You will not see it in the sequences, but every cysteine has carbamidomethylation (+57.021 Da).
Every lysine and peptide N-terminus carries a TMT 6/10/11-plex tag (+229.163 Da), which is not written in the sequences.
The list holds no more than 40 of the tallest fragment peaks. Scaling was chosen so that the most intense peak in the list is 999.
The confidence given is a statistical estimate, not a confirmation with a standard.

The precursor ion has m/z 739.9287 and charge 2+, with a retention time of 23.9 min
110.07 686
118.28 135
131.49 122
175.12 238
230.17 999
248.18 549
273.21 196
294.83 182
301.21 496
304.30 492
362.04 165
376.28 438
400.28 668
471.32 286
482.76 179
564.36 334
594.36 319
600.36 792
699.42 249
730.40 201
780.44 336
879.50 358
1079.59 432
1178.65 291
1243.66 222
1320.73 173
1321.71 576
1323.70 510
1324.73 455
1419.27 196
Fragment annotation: intact tag at 230.17, b4 at 600.36, b2 at 400.28, b1 at 301.21, y1 at 376.28, y8 at 1079.59, y6 at 879.50, y5 at 780.44, y3 at 564.36, y9 at 1178.65, b3 at 471.32, b5 at 699.42, a1 at 273.21
Leading candidate: AVAEVSESTK
Posterior probability: 0.99
Other contenders: none
Formula: C58[13C]8H113N13[15N]2O22; Explained intensity: 52%; Cleavages seen: 7 of 9; From protein: Rab GTPase-binding effector protein 2 (Rabep2, Q62835)

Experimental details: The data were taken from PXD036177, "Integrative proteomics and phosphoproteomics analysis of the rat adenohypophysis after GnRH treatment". This sample is of Rattus norvegicus origin. Conditions of this sample: material: adenohypophysis; multiplexed conditions: negative control and GnRH (gonadorelin) treated. Protease: trypsin. The measurements used Q Exactive HF as the mass spectrometer and HCD for fragmentation.